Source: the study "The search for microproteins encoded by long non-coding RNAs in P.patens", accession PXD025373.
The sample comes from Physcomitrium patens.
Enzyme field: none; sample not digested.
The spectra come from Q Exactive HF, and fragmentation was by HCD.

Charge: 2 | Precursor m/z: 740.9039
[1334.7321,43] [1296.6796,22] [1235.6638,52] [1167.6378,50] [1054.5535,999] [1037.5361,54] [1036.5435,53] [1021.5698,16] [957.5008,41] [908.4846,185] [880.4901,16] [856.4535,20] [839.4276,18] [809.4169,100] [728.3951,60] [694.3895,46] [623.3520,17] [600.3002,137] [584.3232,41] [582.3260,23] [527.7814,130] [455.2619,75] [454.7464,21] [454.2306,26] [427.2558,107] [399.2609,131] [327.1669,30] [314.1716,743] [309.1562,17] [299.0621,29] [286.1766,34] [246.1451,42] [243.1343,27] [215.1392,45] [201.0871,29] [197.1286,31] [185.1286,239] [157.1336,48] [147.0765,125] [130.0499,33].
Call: IAEIPTQKPAADVQ (0.99)
Calculated mass: 1479.7933 Da
Error: -0.0 ppm
Backbone bonds with an ion: 9 of 13
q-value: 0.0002
Protein match: Uncharacterized protein (LOC112291799, A0A2K1JIX3)
Measured neutral mass: 1479.793 Da
Residues the ladder does not order: I1-A2, P9-D12
Explained peaks: y10 = 1054.5535; b3 = 314.1716; b2 = 185.1286; y6 = 600.3002; a4 = 399.2609; y10 2+ = 527.7814; y1 = 147.0765; b4 = 427.2558; internal PTQK = 455.2619; y7 = 728.3951; y10-NH3 = 1037.5361; y10-H2O = 1036.5435; b12 = 1235.6638; y11 = 1167.6378; a2 = 157.1336; internal EI-CO = 215.1392; b13 = 1334.7321; y2 = 246.1451; y9 = 957.5008; y11 2+ = 584.3232; a3 = 286.1766; y1-NH3 = 130.0499; internal PTQ = 327.1669; internal AE = 201.0871; internal EI = 243.1343; internal PAADV = 454.2306; y12 = 1296.6796; y8 = 856.4535; y8-NH3 = 839.4276; internal PTQ-H2O = 309.1562; internal PTQKPA = 623.3520